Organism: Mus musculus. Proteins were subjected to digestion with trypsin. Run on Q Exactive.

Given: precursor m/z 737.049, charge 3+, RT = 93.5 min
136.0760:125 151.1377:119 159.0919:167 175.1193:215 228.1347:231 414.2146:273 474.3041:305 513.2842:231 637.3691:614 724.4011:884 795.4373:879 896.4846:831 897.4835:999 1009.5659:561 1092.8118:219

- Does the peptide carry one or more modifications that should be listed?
  Yes; carbamidomethylation on C10.

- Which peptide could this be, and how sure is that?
  LNWVIVEGEC[Carbamidomethyl]LTASYVVTR, 99%

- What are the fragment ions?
  724.4011 = y6 | 795.4373 = y7 | 896.4846 = y8 | 637.3691 = y5 | 1009.5659 = y9 | 474.3041 = y4 | 414.2146 = b3 | 513.2842 = b4 | 228.1347 = b2 | 175.1193 = y1 | 159.0919 = immonium W | 136.0760 = immonium Y

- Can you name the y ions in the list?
  y1, y4, y5, y6, y7, y8 and y9.

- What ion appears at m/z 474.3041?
  That peak, m/z 474.3041, is y4: the last 4 residues (VVTR), charge 1+.

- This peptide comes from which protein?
  Titin (Ttn, A2ASS6), residues 30974 to 30992.

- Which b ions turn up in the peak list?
  b2, b3 and b4.